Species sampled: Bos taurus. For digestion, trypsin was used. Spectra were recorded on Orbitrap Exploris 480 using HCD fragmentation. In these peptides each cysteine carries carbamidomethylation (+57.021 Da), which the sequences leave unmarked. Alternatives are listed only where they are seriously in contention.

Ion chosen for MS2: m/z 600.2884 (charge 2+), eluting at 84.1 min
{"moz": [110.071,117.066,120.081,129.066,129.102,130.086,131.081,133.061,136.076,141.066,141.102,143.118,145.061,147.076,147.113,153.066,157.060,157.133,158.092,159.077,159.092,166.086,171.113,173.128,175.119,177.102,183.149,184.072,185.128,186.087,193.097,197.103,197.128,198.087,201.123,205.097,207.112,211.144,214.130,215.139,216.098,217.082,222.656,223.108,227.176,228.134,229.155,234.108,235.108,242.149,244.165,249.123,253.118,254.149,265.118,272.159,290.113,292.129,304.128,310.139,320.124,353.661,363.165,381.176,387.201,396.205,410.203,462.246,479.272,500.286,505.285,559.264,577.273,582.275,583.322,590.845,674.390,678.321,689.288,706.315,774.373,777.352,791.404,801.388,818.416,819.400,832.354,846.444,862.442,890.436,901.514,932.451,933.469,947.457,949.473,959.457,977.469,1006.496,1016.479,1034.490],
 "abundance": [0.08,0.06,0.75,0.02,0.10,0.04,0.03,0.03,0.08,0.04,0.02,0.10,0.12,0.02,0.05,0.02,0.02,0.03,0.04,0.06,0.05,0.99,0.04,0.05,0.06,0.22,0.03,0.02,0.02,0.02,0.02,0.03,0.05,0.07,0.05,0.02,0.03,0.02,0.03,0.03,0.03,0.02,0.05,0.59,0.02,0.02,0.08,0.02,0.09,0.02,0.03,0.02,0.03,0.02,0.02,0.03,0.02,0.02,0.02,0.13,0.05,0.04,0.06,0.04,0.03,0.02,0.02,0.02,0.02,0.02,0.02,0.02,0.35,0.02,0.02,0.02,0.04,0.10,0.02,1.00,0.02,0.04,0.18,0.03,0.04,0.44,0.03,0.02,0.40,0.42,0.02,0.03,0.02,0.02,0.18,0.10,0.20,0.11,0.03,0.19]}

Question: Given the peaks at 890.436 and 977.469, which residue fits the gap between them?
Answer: The gap comes to 87.033. The residue that fits is serine (S), residue mass 87.032.

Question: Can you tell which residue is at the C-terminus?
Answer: Phenylalanine, i.e. F.

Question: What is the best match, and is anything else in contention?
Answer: GRTFDEIASGF (99%)

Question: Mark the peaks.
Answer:
- internal-SG-CO, 117.066
- imm(F), 120.081
- internal-AS-CO, 131.081
- internal-AS-H2O, 141.066
- internal-SG, 145.061
- internal-IA-CO, 157.133
- internal-AS, 159.077
- y1, 166.086
- internal-IA, 185.128
- b2-NH3, 197.103
- internal-ASG-H2O, 198.087
- y2-H2O, 205.097
- b2, 214.130
- internal-ASG, 216.098
- y2, 223.108
- internal-TF, 249.123
- internal-IAS-H2O, 254.149
- internal-IAS, 272.159
- y3-H2O, 292.129
- y3, 310.139
- b6++, 353.661
- y4-H2O, 363.165
- y4, 381.176
- b7++, 410.203
- b4, 462.246
- b5-H2O, 559.264
- b5, 577.273
- a6, 678.321
- b6-NH3, 689.288
- b6, 706.315
- a7, 791.404
- b7-H2O, 801.388
- b7, 819.400
- a8, 862.442
- b8, 890.436
- a9, 949.473
- b9-H2O, 959.457
- b9, 977.469
- a10, 1006.496
- b10-H2O, 1016.479
- b10, 1034.490

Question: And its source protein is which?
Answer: Solute carrier family 2, facilitated glucose transporter member 1 (SLC2A1, P27674), residues 457 to 467.

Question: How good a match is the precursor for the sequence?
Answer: The m/z calculates to 600.2882, so the error is +0.3 ppm.